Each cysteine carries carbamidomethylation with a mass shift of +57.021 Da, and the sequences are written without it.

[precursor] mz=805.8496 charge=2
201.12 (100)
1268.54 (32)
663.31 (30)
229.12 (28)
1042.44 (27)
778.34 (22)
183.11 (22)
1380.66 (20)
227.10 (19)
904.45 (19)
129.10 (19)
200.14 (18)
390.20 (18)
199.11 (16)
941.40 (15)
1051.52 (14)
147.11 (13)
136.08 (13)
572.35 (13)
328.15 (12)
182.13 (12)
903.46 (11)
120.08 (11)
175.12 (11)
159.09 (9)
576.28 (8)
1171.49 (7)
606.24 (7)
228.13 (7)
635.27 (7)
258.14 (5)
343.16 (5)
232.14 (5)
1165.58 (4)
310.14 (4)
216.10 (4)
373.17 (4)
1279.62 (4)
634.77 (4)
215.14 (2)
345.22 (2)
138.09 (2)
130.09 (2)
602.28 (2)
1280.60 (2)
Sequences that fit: {"DLNPETYDSWNEK": "99%"}
PTMs: none | Molecular formula: C70H99N17O27 | Theoretical neutral mass: 1609.6896 Da | Precursor error: -3.1 ppm | Bonds covered: 10 of 12 | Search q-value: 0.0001 | Source protein: Phospholipid-transporting ATPase 3 (ALA3, Q9XIE6) | Protein positions: 636-648 | Protein's organism: Arabidopsis thaliana | Neutral mass: 1609.685 Da | Order not shown by the fragments: D1-L2, N11-E12
Ions assigned:
129.10 → y1-H2O
130.09 → y1-NH3
136.08 → imm(Y)
147.11 → y1
159.09 → imm(W)
199.11 → PE-CO internal
200.14 → LN-CO internal
201.12 → a2
227.10 → PE internal
228.13 → LN internal
229.12 → b2
258.14 → y2-H2O
310.14 → PET-H2O internal
328.15 → PET internal
343.16 → b3
373.17 → y3-NH3
390.20 → y3
576.28 → y4
606.24 → PETYD internal
634.77 → y10^2+
663.31 → y5
778.34 → y6
941.40 → y7
1042.44 → y8
1171.49 → y9
1268.54 → y10

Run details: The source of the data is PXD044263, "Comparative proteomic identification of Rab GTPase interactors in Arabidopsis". Sample organism: Arabidopsis thaliana. Proteins were digested with trypsin. Data were collected on Q Exactive.